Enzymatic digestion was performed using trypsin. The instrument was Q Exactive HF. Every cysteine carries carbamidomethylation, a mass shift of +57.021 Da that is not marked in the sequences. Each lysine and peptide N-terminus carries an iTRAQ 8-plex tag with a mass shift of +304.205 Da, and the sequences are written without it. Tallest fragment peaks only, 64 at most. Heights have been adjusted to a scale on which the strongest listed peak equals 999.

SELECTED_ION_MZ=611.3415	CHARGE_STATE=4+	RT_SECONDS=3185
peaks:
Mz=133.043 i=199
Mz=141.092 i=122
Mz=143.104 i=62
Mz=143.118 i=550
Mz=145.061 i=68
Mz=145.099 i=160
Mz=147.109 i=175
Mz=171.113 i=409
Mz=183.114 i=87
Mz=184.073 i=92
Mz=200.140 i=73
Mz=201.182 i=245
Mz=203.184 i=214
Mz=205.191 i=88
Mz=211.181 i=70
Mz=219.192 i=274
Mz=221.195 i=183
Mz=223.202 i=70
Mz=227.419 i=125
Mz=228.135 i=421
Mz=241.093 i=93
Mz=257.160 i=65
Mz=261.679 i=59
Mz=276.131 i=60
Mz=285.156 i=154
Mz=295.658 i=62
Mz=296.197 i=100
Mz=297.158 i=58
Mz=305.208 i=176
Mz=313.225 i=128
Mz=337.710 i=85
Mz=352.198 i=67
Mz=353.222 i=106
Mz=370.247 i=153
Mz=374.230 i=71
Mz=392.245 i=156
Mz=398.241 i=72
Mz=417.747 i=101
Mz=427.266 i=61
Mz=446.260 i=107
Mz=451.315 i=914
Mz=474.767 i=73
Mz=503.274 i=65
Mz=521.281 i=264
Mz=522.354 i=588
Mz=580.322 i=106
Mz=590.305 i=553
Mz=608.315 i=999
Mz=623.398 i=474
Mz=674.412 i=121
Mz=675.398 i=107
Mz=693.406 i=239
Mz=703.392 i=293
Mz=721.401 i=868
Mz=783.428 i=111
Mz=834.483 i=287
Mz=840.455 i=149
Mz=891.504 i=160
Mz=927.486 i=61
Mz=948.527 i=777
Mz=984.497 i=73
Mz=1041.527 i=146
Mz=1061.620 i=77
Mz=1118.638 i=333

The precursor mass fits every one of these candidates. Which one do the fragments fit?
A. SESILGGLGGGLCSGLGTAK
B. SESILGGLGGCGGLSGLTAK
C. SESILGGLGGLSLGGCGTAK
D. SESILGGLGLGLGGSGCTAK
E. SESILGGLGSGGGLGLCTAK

D, which is SESILGGLGLGLGGSGCTAK. Matched b and y ions per candidate: 13 for A, 13 for B, 14 for C, 18 for D and 14 for E.

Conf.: confident
Matched peaks: immonium C(cam) at 133.043, internal LG-CO at 143.118, internal GS at 145.061, internal LG at 171.113, internal LGG at 228.135, y2 2+ at 261.679, internal GGLG at 285.156, b1 at 392.245, y1 at 451.315, b2-H2O at 503.274, b2 at 521.281, y2 at 522.354, a3 at 580.322, b3-H2O at 590.305, b3 at 608.315, y3 at 623.398, a4 at 693.406, b4-H2O at 703.392, b4 at 721.401, y4 at 783.428, b5 at 834.483, y5 at 840.455, b6 at 891.504, y6 at 927.486, b7 at 948.527, y7 at 984.497, y8 at 1041.527, b8 at 1061.620, b9 at 1118.638